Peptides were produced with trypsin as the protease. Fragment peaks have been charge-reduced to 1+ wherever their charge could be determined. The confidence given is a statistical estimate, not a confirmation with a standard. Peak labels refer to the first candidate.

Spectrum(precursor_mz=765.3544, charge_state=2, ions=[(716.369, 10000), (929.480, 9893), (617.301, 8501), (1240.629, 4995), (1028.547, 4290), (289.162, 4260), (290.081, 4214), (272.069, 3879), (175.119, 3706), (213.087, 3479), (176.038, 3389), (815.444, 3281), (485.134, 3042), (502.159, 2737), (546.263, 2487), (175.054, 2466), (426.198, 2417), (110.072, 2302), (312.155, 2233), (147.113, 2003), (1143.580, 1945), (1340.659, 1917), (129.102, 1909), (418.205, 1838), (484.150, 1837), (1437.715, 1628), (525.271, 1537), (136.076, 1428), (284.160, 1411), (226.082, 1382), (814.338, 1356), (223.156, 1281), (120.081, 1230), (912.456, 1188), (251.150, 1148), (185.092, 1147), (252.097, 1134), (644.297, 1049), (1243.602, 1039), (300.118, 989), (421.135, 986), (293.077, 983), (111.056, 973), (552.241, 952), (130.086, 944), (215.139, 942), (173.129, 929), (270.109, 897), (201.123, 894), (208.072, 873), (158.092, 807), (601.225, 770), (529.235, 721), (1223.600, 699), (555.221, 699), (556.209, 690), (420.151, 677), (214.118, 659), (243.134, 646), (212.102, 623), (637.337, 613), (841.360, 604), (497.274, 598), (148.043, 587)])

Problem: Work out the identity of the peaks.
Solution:
* 716.369 = y6
* 929.480 = y8
* 617.301 = y5
* 1240.629 = y11
* 1028.547 = y9
* 289.162 = y2
* 290.081 = b2
* 272.069 = b2-H2O
* 175.119 = y1
* 213.087 = int(PD)
* 176.038 = b1
* 815.444 = y7
* 485.134 = b4-NH3
* 502.159 = b4
* 546.263 = y4
* 426.198 = int(NPDV)
* 312.155 = int(PDV)
* 1143.580 = y10
* 418.205 = y3
* 484.150 = b4-H2O
* 525.271 = int(PDVNV)
* 226.082 = b2-CH4SO
* 814.338 = b7
* 912.456 = y8-NH3
* 185.092 = int(PD-CO)
* 158.092 = y1-NH3
* 601.225 = b5
* 529.235 = y4-NH3
* 1223.600 = y11-NH3
* 214.118 = int(VN)
* 212.102 = int(NP)
* 148.043 = a1

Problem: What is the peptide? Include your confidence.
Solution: (fo)-M(ox)NPDVNVVAQENR (prob. 85%)

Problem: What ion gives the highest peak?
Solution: mz=716.369; ion=y6; description=the last 6 residues (VAQENR), charge 1+